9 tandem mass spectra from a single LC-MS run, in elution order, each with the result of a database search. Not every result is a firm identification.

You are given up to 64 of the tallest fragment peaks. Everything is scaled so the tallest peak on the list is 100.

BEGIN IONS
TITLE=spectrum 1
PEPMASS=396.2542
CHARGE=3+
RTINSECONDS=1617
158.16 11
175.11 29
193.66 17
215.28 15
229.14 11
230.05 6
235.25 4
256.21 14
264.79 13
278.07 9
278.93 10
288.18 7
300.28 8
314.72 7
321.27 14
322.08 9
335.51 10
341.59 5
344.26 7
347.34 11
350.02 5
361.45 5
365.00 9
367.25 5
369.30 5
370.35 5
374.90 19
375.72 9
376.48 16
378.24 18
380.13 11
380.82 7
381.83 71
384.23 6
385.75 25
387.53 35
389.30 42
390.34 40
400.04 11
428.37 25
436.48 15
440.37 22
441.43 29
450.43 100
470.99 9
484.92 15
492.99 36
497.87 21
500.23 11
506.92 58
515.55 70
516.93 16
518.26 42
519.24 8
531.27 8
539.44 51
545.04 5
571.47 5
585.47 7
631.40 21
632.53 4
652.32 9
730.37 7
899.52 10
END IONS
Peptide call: (+229.16)-RAVLETIR 99%
PTMs: a TMT 6/10/11-plex tag on the N-terminus; Cleavages seen: 7 of 7; Order taken from the database: none
Explained peaks: 158.16: y1-NH3 | 175.11: y1 | 193.66: b1++ | 229.14: b2++ | 278.93: b3++ | 288.18: y2 | 335.51: b4++ | 389.30: y3 | 400.04: b5++ | 440.37: b2-NH3 | 441.43: b6-H2O++ | 450.43: b6++ | 497.87: b7-H2O++ | 506.92: b7++ | 518.26: y4 | 519.24: y4 isotope | 539.44: b3-NH3 | 631.40: y5 | 632.53: y5 isotope | 730.37: y6 | 899.52: b6

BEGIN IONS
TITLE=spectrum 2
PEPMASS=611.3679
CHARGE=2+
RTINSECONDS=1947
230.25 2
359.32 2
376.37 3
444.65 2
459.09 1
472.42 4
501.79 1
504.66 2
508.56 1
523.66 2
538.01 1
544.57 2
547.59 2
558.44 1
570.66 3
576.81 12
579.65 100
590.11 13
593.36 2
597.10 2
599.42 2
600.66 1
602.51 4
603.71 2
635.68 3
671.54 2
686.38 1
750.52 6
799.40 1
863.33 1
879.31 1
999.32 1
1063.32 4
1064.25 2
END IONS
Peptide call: (+229.16)-LEMTAAK(+229.16) 90%
PTMs: a TMT 6/10/11-plex tag on the N-terminus and a TMT 6/10/11-plex tag on K7; Cleavages seen: 2 of 6; Order taken from the database: L1-E2, M3-A6
Explained peaks: 359.32: y1-NH3 | 376.37: y1 | 472.42: b2 | 750.52: y5

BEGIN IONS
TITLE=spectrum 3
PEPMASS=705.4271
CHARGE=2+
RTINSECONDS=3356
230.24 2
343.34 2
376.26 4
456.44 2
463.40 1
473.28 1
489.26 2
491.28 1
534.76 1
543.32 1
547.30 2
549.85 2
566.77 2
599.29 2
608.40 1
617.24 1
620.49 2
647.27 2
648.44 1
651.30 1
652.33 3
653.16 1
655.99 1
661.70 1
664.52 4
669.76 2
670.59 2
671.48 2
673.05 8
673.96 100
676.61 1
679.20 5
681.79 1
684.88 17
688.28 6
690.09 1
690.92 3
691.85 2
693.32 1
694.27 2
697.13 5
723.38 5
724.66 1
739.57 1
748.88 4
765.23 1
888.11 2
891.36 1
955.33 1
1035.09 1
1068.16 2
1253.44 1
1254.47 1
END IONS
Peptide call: (+229.16)-LISGVM(+15.99)TSK(+229.16) 90%
PTMs: a TMT 6/10/11-plex tag on the N-terminus, oxidation on M6 and a TMT 6/10/11-plex tag on K9; Cleavages seen: 1 of 8; Order taken from the database: L1-S8
Explained peaks: 376.26: y1 | 671.48: a5 | 694.27: y4-NH3

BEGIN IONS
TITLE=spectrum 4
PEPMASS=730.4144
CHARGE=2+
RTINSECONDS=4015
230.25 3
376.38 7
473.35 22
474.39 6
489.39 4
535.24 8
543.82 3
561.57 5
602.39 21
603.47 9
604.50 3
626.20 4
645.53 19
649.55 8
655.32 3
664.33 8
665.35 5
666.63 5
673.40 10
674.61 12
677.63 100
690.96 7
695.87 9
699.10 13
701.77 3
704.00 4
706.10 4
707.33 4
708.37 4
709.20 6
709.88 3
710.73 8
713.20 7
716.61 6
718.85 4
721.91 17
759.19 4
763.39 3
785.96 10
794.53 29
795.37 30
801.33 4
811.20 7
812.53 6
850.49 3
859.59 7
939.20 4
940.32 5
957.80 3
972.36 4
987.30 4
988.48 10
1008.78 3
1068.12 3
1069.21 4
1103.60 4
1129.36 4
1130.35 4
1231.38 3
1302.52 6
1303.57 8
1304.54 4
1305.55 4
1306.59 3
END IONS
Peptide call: (+229.16)-QDSFYTLK(+229.16) 90%
PTMs: a TMT 6/10/11-plex tag on the N-terminus and a TMT 6/10/11-plex tag on K8; Cleavages seen: 4 of 7; Order taken from the database: Q1-D2, S3-F4, Y5-T6
Explained peaks: 376.38: y1 | 473.35: b2 | 474.39: b2 isotope | 489.39: y2 | 707.33: b4

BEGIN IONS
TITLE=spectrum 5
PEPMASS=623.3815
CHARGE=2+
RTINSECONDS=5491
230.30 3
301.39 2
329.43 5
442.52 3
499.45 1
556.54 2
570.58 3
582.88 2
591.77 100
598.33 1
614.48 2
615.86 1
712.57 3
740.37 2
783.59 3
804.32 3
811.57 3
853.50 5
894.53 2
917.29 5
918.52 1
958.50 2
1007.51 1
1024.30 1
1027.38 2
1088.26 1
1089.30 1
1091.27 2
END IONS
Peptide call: (+229.16)-VLGVNVM(+15.99)LR 90%
PTMs: a TMT 6/10/11-plex tag on the N-terminus and oxidation on M7; Cleavages seen: 4 of 8; Order taken from the database: G3-N5, M7-R9
Explained peaks: 301.39: a1 | 329.43: b1 | 442.52: b2 | 570.58: a4 | 614.48: parent-H2O++ | 712.57: b5 | 783.59: a6 | 804.32: y7 | 811.57: b6

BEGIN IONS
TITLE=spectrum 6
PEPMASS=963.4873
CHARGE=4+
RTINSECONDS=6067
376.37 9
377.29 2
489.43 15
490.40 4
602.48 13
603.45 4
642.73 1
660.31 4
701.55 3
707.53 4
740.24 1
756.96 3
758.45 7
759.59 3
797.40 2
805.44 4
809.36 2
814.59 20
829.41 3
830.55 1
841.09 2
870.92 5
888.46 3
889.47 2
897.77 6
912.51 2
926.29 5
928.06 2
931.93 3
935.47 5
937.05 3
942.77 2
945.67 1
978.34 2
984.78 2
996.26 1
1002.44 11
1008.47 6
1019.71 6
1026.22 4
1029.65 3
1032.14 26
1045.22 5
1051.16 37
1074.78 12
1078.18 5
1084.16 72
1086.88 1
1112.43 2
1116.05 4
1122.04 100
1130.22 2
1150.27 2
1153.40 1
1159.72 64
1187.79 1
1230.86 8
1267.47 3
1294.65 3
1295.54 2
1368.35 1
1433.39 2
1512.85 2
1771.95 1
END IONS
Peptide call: (+229.16)-HTEVLPAEEENDSLGADGTHGAGAM(+15.99)ESAAGVLIK(+229.16) 90%
PTMs: a TMT 6/10/11-plex tag on the N-terminus, oxidation on M25 and a TMT 6/10/11-plex tag on K34; Cleavages seen: 9 of 33; Order taken from the database: H1-S13, G15-A22, G23-A24, M25-A29
Explained peaks: 376.37: y1 | 377.29: y1 isotope | 489.43: y2 | 490.40: y2 isotope | 602.48: y3 | 603.45: y3 isotope | 701.55: y4 | 758.45: y5 | 759.59: y5 isotope | 841.09: b13++ | 897.77: b14++ | 1029.65: y20++ | 1032.14: b29+++ | 1051.16: b30+++ | 1084.16: b31+++ | 1230.86: b22++ | 1294.65: b24++

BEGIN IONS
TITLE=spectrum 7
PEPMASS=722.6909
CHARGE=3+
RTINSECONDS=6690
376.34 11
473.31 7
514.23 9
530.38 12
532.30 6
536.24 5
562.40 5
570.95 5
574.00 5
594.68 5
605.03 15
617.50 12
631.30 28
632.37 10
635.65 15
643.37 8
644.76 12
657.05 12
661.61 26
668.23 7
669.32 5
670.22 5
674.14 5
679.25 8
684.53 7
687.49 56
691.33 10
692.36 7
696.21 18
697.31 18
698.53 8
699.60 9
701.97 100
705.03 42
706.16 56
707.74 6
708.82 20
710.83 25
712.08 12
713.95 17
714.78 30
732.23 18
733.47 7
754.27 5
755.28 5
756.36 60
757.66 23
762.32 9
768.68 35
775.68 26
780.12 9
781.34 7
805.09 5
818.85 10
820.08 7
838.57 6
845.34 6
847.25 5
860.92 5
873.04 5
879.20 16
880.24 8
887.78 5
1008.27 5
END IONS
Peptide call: (+229.16)-NGEIIPMSSEFTPETER 99%
PTMs: a TMT 6/10/11-plex tag on the N-terminus; Cleavages seen: 8 of 16; Order taken from the database: N1-E3, P6-S8, P13-R17
Explained peaks: 530.38: b3 | 536.24: b8++ | 631.30: y5 | 632.37: y5 isotope | 643.37: b4 | 644.76: b10++ | 706.16: y12++ | 708.82: b11-H2O++ | 732.23: y6 | 756.36: b5 | 762.32: y13++ | 768.68: b12++ | 818.85: y14++ | 879.20: y7 | 880.24: y7 isotope | 1008.27: y8

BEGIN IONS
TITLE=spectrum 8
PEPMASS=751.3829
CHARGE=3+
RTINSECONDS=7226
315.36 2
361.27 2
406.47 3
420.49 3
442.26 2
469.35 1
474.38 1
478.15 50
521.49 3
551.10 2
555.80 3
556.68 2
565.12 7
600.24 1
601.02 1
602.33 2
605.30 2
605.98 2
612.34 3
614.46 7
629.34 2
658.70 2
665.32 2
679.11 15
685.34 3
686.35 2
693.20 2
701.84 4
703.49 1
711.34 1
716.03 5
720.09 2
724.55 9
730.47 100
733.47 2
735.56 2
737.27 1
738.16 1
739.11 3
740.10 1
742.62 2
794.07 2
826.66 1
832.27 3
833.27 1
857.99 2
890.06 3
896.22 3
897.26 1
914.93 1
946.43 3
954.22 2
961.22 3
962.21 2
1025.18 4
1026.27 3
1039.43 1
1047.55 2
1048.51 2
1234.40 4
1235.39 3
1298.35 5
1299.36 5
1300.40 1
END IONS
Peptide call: (+229.16)-RENPLDSSVEFM(+15.99)QIWR 99%
PTMs: a TMT 6/10/11-plex tag on the N-terminus and oxidation on M12; Cleavages seen: 5 of 15; Order taken from the database: R1-D6, S7-V9, F11-Q13, W15-R16
Explained peaks: 478.15: b6++ | 614.46: b9++ | 679.11: b10++ | 890.06: b13++ | 896.22: y6 | 897.26: y6 isotope | 946.43: b14++ | 954.22: b6 | 1025.18: y7 | 1026.27: y7 isotope | 1298.35: y10 | 1299.36: y10 isotope

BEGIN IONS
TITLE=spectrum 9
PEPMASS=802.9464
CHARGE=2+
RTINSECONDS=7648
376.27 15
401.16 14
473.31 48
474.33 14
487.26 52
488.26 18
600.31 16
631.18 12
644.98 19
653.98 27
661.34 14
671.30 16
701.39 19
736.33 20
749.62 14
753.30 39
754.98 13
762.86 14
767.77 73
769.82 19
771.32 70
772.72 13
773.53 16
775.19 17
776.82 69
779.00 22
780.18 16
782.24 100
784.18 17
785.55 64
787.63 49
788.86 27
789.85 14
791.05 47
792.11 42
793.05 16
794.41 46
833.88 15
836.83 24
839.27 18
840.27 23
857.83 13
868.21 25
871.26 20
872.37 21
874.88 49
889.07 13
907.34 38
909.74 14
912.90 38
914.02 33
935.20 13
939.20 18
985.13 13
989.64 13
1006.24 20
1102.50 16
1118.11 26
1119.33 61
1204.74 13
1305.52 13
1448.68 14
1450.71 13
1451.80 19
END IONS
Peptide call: (+229.16)-AADIAEALYSVPR 50%; else (+229.16)-VNRPGC(+57.02)RC(+57.02)K(+229.16) 5%; else something else 45%
Explained peaks under the best match: 487.26: b3 | 488.26: b3 isotope | 600.31: b4 | 671.30: b5 | 794.41: parent-H2O++

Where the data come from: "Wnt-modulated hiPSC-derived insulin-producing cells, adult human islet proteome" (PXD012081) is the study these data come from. The origin of the sample is Homo sapiens. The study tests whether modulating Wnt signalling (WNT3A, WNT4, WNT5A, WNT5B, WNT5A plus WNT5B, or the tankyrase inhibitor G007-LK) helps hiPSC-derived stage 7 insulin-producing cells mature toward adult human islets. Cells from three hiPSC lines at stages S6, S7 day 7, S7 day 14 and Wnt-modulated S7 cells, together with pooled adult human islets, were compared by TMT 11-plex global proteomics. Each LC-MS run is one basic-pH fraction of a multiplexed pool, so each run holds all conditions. The sample: run type: fraction series; material: hiPSC-derived pancreatic endocrine cells and adult pancreatic islets (mixed in TMT pool); extract: basic pH reversed-phase peptide fraction. Enzyme used for proteolysis: trypsin. The mass spectrometer used was Orbitrap Fusion, with CID as the fragmentation method. Fragment m/z values are accurate only to about 0.5.